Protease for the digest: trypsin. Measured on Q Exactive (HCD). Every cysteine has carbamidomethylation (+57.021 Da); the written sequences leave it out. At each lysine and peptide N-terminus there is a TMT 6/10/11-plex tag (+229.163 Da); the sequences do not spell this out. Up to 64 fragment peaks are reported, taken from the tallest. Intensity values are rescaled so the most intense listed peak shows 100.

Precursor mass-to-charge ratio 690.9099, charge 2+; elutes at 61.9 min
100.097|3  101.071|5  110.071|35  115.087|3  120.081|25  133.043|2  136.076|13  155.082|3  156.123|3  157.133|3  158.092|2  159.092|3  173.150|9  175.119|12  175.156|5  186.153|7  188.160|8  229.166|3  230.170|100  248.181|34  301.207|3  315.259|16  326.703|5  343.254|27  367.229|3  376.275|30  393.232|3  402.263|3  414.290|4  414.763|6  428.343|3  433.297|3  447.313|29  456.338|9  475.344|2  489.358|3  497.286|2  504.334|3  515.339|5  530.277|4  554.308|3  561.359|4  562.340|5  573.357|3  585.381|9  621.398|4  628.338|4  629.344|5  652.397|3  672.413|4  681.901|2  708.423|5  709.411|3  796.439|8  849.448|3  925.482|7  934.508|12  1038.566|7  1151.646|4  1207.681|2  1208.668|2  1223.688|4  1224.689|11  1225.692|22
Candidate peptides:
1. LIESFDAK: high
Modified residues: only the fixed ones
Matched intensity: 52%
Backbone bonds with an ion: 7 of 7
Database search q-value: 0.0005
Ion assignments:
100.097|3(n/a)  101.071|5(n/a)  110.071|35(n/a)  115.087|3(n/a)  120.081|25(immonium F)  133.043|2(n/a)  136.076|13(n/a)  155.082|3(n/a)  156.123|3(n/a)  157.133|3(n/a)  158.092|2(n/a)  159.092|3(n/a)  173.150|9(n/a)  175.119|12(n/a)  175.156|5(n/a)  186.153|7(n/a)  188.160|8(n/a)  229.166|3(n/a)  230.170|100(cleaved tag)  248.181|34(n/a)  301.207|3(n/a)  315.259|16(a1)  326.703|5(n/a)  343.254|27(b1)  367.229|3(n/a)  376.275|30(y1)  393.232|3(n/a)  402.263|3(n/a)  414.290|4(n/a)  414.763|6(n/a)  428.343|3(a2)  433.297|3(n/a)  447.313|29(y2)  456.338|9(b2)  475.344|2(n/a)  489.358|3(n/a)  497.286|2(n/a)  504.334|3(n/a)  515.339|5(n/a)  530.277|4(n/a)  554.308|3(n/a)  561.359|4(n/a)  562.340|5(y3)  573.357|3(n/a)  585.381|9(b3)  621.398|4(n/a)  628.338|4(n/a)  629.344|5(n/a)  652.397|3(n/a)  672.413|4(b4)  681.901|2(parent-H2O++)  708.423|5(n/a)  709.411|3(y4)  796.439|8(y5)  849.448|3(n/a)  925.482|7(y6)  934.508|12(b6)  1038.566|7(y7)  1151.646|4(n/a)  1207.681|2(n/a)  1208.668|2(n/a)  1223.688|4(n/a)  1224.689|11(n/a)  1225.692|22(n/a)